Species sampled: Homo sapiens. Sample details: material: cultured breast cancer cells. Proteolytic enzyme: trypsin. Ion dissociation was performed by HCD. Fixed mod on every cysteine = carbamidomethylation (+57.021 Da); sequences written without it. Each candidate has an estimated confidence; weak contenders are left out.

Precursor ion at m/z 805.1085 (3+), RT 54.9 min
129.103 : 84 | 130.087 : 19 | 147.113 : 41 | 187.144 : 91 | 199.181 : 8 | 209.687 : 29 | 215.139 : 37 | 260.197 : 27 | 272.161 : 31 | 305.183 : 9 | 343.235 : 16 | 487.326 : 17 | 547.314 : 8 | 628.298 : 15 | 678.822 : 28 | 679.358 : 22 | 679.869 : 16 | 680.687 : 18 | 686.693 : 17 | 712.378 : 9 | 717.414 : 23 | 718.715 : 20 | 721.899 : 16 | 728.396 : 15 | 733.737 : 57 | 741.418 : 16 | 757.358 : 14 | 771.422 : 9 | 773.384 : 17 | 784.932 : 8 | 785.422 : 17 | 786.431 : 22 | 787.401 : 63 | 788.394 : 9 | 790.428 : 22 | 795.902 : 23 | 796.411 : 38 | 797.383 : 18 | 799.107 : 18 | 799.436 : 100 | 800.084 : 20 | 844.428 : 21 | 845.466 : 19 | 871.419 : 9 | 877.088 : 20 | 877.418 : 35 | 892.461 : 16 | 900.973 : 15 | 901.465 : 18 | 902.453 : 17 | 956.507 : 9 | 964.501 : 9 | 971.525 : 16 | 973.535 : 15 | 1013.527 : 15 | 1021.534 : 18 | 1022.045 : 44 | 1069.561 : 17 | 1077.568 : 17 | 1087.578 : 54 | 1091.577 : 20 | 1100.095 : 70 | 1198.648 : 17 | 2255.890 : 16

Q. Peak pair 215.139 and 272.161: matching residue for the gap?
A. The observed gap, 57.022, agrees with the residue mass of glycine (G), 57.021.

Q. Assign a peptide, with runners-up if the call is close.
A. {"TLGVNKQTENLKNQQTENLLK": "almost certain"}

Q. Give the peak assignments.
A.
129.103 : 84 [y1-18] | 130.087 : 19 [y1-17] | 147.113 : 41 [y1] | 187.144 : 91 [y3(2+)] | 199.181 : 8 [?] | 209.687 : 29 [?] | 215.139 : 37 [b2] | 260.197 : 27 [y2] | 272.161 : 31 [b3] | 305.183 : 9 [?] | 343.235 : 16 [?] | 487.326 : 17 [y4] | 547.314 : 8 [?] | 628.298 : 15 [?] | 678.822 : 28 [?] | 679.358 : 22 [?] | 679.869 : 16 [?] | 680.687 : 18 [?] | 686.693 : 17 [?] | 712.378 : 9 [b13-17(2+)] | 717.414 : 23 [y6] | 718.715 : 20 [?] | 721.899 : 16 [y12(2+)] | 728.396 : 15 [?] | 733.737 : 57 [?] | 741.418 : 16 [b7] | 757.358 : 14 [?] | 771.422 : 9 [y20(3+)] | 773.384 : 17 [?] | 784.932 : 8 [b14(2+)] | 785.422 : 17 [?] | 786.431 : 22 [y13(2+)] | 787.401 : 63 [?] | 788.394 : 9 [?] | 790.428 : 22 [?] | 795.902 : 23 [?] | 796.411 : 38 [?] | 797.383 : 18 [?] | 799.107 : 18 [precursor-18(3+)] | 799.436 : 100 [precursor-17(3+)] | 800.084 : 20 [?] | 844.428 : 21 [?] | 845.466 : 19 [y7] | 871.419 : 9 [?] | 877.088 : 20 [?] | 877.418 : 35 [?] | 892.461 : 16 [y15-17(2+)] | 900.973 : 15 [y15(2+)] | 901.465 : 18 [?] | 902.453 : 17 [?] | 956.507 : 9 [y8-17] | 964.501 : 9 [?] | 971.525 : 16 [b9] | 973.535 : 15 [y8] | 1013.527 : 15 [y17-17(2+)] | 1021.534 : 18 [?] | 1022.045 : 44 [y17(2+)] | 1069.561 : 17 [y9-18] | 1077.568 : 17 [b19(2+)] | 1087.578 : 54 [y9] | 1091.577 : 20 [y19-17(2+)] | 1100.095 : 70 [y19(2+)] | 1198.648 : 17 [b11] | 2255.890 : 16 [?]